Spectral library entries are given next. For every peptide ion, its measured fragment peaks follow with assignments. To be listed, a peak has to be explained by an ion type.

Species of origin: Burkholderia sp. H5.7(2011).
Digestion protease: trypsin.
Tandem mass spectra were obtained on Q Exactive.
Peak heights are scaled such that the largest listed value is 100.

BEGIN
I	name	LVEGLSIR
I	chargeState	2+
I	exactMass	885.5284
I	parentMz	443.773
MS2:
86.097	100.0 <Imm-L/I>
674.383	64.5 <y6>
185.165	50.8 <a2>
72.081	36.8 <Imm-V>
175.119	21.0 <y1>
545.341	20.1 <y5>
213.159	16.4 <b2>
288.202	11.4 <y2>
773.455	10.2 <y7>
656.369	7.4 <y6-H2O>
375.234	7.1 <y3>
201.123	6.6 <internal-LS>
84.045	5.2 <Imm-E-H2O>
102.055	4.3 <Imm-E>
143.118	2.7 <internal-GL-CO>
488.316	2.3 <y4>
229.119	2.2 <internal-VE>
271.175	2.1 <y2-NH3>
657.362	2.1 <y6-NH3>
358.208	2.0 <y3-NH3>
158.092	1.9 <y1-NH3>
173.128	1.9 <internal-LS-CO>
434.759	1.5 <parent-H2O++>
171.113	1.4 <internal-GL>
END
Conf.: 99%

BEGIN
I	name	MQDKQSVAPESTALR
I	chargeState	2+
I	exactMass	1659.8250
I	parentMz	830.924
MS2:
844.454	100.0 <y8>
1030.555	98.7 <y10>
773.417	90.2 <y7>
1158.613	68.0 <y11>
943.525	38.4 <y9>
631.289	33.4 <b5>
260.106	28.4 <b2>
175.119	23.3 <y1>
375.134	22.9 <b3>
244.130	22.1 <internal-DK>
822.408	20.0 <parent-NH3++>
1141.594	19.2 <y11-NH3>
1401.743	18.6 <y13>
643.858	15.0 <y12++>
613.278	15.0 <b5-H2O>
817.395	14.6 <b7>
888.428	13.2 <b8>
821.917	12.8 <parent-H2O++>
503.228	12.7 <b4>
547.316	12.1 <y5>
701.381	11.5 <y13++>
372.188	10.3 <internal-QDK>
718.322	9.5 <b6>
244.094	8.6 <internal-QD>
799.379	8.4 <b7-H2O>
1140.614	7.6 <y11-H2O>
756.400	7.5 <y7-NH3>
1286.714	6.8 <y12>
614.268	6.3 <b5-NH3>
243.081	5.9 <b2-NH3>
756.892	5.3 <y14-NH3++>
765.403	5.0 <y14++>
486.206	4.1 <b4-NH3>
700.311	2.9 <b6-H2O>
789.398	2.6 <a7>
692.861	2.4 <y13-NH3++>
1012.542	2.4 <y10-H2O>
288.207	1.9 <y2>
460.288	1.9 <y4>
358.108	1.9 <b3-NH3>
359.244	1.8 <y3>
END
Conf.: 99%

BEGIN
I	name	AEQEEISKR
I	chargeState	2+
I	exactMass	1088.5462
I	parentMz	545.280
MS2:
173.092	100.0 <a2>
201.087	69.3 <b2>
101.071	57.8 <Imm-Q>
390.245	44.3 <y3>
175.119	37.4 <y1>
501.254	32.4 <y8-NH3++>
632.375	31.8 <y5>
761.413	31.2 <y6>
102.055	30.7 <Imm-E>
889.469	29.7 <y7>
84.045	17.9 <Imm-E-H2O>
872.454	15.1 <y7-NH3>
258.108	14.1 <internal-EQ>
503.331	12.4 <y4>
86.097	11.8 <Imm-L/I>
329.143	10.9 <b3>
END
Conf.: 99%

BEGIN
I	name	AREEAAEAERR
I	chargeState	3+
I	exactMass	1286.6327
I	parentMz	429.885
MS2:
266.154	100.0 <y4++>
166.114	87.3 <y2++>
557.269	79.4 <b5>
530.756	62.9 <y9++>
175.119	60.8 <y1>
628.307	44.6 <b6>
757.349	44.0 <b7>
514.275	41.0 <y4-NH3>
486.231	40.3 <b4>
102.056	40.2 <Imm-E>
424.212	33.2 <parent-NH3+++>
401.712	32.1 <y7++>
211.120	28.3 <b2-NH3>
957.427	28.1 <b9>
112.087	24.4 <Imm-R-NH3>
643.317	23.3 <y5-NH3>
466.235	22.4 <y8++>
729.358	19.0 <a7>
443.238	16.5 <y3-NH3>
522.257	14.4 <y9-H2O++ isotope>
521.752	14.2 <y9-H2O++>
423.881	12.6 <parent-H2O+++>
929.431	10.9 <a9>
201.087	10.5 <internal-EA>
366.192	9.9 <y6++>
314.194	9.3 <y2-NH3>
330.675	9.1 <y5++>
406.208	8.7 <y10+++>
529.275	8.4 <a5>
257.641	7.8 <y4-NH3++>
457.230	7.6 <y8-H2O++>
228.146	7.5 <b2>
331.221	4.6 <y2>
357.188	4.2 <b3>
END
Conf.: 99%

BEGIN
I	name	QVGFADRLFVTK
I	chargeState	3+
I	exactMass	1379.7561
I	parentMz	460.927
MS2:
120.081	100.0 <Imm-F>
183.113	82.7 <internal-VT-H2O>
129.102	72.5 <y1-H2O>
577.321	62.9 <y10++>
147.113	51.2 <y1>
475.277	46.5 <y8++>
130.086	42.7 <y1-NH3>
177.102	37.8 <internal-GF-CO>
248.161	37.4 <y2>
508.770	33.7 <b9-H2O++>
454.923	28.7 <parent-H2O+++>
200.139	26.7 <a2>
210.124	13.1 <b2-H2O>
558.301	12.5 <b10-H2O++>
435.234	11.9 <b8-H2O++>
211.107	11.8 <b2-NH3>
230.150	10.5 <y2-H2O>
548.811	9.7 <y9++>
101.071	8.6 <a1>
205.097	8.5 <internal-GF>
201.124	4.3 <internal-VT>
228.134	4.0 <b2>
1017.507	3.6 <b9-NH3>
END
Conf.: 99%

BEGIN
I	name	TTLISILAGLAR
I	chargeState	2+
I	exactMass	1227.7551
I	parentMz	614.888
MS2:
800.500	100.0 <y8>
298.176	57.0 <b3-H2O>
86.097	48.1 <Imm-L/I>
913.586	38.8 <y9>
600.383	34.6 <y6>
487.299	25.8 <y5>
185.092	25.0 <b2-H2O>
713.468	19.1 <y7>
1026.669	18.6 <y10>
416.261	17.9 <y4>
203.103	17.8 <b2>
316.188	16.3 <b3>
199.181	11.1 <internal-LI-CO>
175.120	7.3 <y1>
498.292	5.1 <b5-H2O>
215.139	5.0 <internal-TL>
201.123	4.5 <internal-IS>
296.197	4.3 <internal-LIS-H2O>
246.156	4.0 <y2>
227.176	4.0 <internal-LI>
314.209	3.9 <internal-LIS>
187.144	2.0 <internal-TL-CO>
173.129	1.7 <internal-IS-CO>
516.305	1.3 <b5>
399.233	1.3 <y4-NH3>
359.239	1.2 <y3>
END
Conf.: 99%